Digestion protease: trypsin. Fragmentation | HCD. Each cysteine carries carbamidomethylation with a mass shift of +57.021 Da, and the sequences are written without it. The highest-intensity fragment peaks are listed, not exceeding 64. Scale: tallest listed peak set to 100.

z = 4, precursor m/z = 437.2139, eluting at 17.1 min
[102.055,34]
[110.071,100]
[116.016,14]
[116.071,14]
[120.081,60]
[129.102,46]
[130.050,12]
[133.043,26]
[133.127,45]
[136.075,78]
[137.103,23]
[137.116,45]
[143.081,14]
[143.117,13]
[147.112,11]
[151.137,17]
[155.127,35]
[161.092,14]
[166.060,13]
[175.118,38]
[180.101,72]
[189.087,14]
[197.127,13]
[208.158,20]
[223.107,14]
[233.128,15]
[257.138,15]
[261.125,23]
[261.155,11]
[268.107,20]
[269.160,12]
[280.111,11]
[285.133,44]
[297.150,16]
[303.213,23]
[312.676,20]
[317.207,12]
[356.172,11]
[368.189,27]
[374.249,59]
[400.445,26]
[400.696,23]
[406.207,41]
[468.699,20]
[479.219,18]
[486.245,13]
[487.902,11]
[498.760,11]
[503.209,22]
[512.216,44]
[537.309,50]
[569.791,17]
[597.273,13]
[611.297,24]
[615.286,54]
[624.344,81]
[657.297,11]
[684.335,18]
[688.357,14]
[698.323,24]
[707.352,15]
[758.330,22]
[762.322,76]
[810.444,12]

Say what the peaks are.
175.118 -> y_1 +R; 303.213 -> y_2 +K; 374.249 -> y_3 +A; 537.309 -> y_4 +Y; 269.160 -> y_4++; 624.344 -> y_5 +S; 312.676 -> y_5++; 810.444 -> y_7 +SV; 498.760 -> y_9++ +GE; 487.902 -> y_13+++; 400.445 -> y_14++++ +H; 285.133 -> b_2 +FH; 356.172 -> b_3 +A; 468.699 -> b_8++; 512.216 -> b_9++ +S; 503.209 -> b_9-H2O++; 257.138 -> a_2; 102.055 -> immonium E; 110.071 -> immonium H; 120.081 -> immonium F; 136.075 -> immonium Y; 400.696 -> y_14++++ M+1

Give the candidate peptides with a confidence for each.
FHAQHEGESVSYAKR (99%)